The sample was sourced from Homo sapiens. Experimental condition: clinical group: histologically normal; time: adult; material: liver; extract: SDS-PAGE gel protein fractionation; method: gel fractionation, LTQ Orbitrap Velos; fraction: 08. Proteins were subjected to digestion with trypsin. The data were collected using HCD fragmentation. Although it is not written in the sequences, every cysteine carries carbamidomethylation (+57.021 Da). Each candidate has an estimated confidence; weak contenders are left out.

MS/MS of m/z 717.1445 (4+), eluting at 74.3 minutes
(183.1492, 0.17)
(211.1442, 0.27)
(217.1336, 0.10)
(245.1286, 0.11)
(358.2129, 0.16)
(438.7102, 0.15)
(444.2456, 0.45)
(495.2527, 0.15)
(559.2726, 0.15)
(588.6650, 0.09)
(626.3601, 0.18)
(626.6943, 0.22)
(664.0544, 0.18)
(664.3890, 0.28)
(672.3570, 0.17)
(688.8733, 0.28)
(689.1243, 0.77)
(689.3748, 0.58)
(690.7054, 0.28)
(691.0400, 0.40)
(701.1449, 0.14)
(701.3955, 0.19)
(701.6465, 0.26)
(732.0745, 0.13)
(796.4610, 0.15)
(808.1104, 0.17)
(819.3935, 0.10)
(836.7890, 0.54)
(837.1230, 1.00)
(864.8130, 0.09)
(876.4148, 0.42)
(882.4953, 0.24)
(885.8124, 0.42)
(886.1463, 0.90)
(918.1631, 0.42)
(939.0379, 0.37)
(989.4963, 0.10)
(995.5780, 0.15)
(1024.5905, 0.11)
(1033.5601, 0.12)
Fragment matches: 837.1230: y22^3+ iso1, 886.1463: y23^3+ iso1, 689.1243: y24^4+ iso1, 689.3748: y24^4+ iso2, 836.7890: y22^3+, 444.2456: y4, 918.1631: y24^3+, 885.8124: y23^3+, 876.4148: y8, 691.0400: y18^3+ iso1, 939.0379: b16^2+, 664.3890: b17^3+ iso1, 690.7054: y18^3+, 688.8733: y24^4+, 211.1442: b2, 701.6465: p-CH4SO^4+ iso2, 882.4953: b15^2+, 626.6943: b16^3+ iso1, 701.3955: p-CH4SO^4+ iso1, 664.0544: b17^3+, 626.3601: b16^3+, 808.1104: b21^3+, 183.1492: a2, 672.3570: y6, 358.2129: b3, 495.2527: y9^2+, 995.5780: b17^2+, 559.2726: y5, 438.7102: y8^2+, 796.4610: b7, 701.1449: p-CH4SO^4+, 732.0745: b19^3+, 245.1286: internal PF, 989.4963: y9, 217.1336: internal PF-CO, 819.3935: y7, 588.6650: b15^3+
Top hit: LPFPIIDDRNRELAILLGM(ox)LDPAEK
Certainty: 90%
Not ruled out: none in contention
Modified residues: oxidation on M19
Theoretical neutral mass: 2864.5470 Da
Precursor error: +0.7 ppm
Explained intensity: 97%
Cleavages seen: 11 of 24
Source protein: Peroxiredoxin-6 (PRDX6, P30041)
Species: Homo sapiens
Measured neutral mass: 2864.549 Da